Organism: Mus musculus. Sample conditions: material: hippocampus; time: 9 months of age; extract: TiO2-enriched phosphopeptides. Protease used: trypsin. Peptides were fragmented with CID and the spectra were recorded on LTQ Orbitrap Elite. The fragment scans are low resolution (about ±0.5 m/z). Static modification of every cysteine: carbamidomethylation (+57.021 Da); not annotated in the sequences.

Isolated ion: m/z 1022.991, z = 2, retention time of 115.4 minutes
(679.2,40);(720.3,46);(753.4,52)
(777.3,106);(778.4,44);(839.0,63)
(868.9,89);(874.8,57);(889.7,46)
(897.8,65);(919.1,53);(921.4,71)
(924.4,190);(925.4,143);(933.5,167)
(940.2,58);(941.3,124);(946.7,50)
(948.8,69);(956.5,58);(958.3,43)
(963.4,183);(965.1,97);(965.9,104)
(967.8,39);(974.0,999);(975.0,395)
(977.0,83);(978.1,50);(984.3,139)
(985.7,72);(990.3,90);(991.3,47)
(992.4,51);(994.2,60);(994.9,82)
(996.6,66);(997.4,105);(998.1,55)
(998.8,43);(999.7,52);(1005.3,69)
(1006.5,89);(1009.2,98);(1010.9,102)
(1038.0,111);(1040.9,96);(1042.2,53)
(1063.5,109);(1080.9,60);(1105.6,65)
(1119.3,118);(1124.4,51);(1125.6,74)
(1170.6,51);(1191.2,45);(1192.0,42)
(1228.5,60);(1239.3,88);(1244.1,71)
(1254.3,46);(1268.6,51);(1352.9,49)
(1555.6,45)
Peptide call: LPS[Phospho]ISDLDSIFGPVLS[Phospho]PK
How sure: toss-up, 60%
Alternative assignments: LPSIS[Phospho]DLDSIFGPVLS[Phospho]PK (long shot, 30%)
The site of the modification is ambiguous.
Protein match: SH3-containing GRB2-like protein 3-interacting protein 1 (Sgip1, Q8VD37)
Marked peaks (first sequence): 679.2 is y7-H3PO4, 720.3 is y6, 777.3 is y7, 868.9 is y16-H3PO4^2, 921.4 is b8, 924.4 is y8, 925.4 is y8 isotope, 974.0 is prec-H3PO4^2, 990.3 is b9-H2O, 991.3 is b9-H2O isotope, 1124.4 is y10, 1170.6 is b11-H3PO4, 1239.3 is y11, 1268.6 is b11